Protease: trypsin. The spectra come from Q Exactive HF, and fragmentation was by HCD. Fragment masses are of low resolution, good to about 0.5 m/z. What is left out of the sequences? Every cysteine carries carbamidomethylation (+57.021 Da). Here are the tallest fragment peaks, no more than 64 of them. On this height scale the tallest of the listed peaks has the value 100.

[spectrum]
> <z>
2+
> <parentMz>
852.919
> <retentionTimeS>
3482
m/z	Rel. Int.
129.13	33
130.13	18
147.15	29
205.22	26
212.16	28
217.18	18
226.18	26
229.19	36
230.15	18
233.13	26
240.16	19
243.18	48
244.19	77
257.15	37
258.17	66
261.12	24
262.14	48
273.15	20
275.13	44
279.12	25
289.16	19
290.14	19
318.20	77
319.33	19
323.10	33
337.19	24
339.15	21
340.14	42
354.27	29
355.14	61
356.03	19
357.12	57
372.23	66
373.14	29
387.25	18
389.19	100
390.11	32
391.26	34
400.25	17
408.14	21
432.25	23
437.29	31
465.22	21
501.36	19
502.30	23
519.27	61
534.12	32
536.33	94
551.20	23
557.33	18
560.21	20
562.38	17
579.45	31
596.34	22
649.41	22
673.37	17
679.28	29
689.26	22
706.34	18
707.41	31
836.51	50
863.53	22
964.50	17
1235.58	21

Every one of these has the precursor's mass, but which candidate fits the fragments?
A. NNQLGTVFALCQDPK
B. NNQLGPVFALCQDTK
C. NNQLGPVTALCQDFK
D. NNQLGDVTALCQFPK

D; NNQLGDVTALCQFPK. Matched b and y ions: 5 for A, 4 for B, 4 for C and 11 for D.

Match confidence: 99%
Peak assignments: 129.13 [y1-H2O]; 147.15 [y1]; 212.16 [b2-NH3]; 226.18 [y2-H2O]; 229.19 [b2]; 244.19 [y2]; 339.15 [b3-H2O]; 340.14 [b3-NH3]; 357.12 [b3]; 391.26 [y3]; 432.25 [y7^2+]; 501.36 [y4-H2O]; 502.30 [y4-NH3]; 519.27 [y4]; 679.28 [y5]; 863.53 [y7]; 964.50 [y8]; 1235.58 [y11]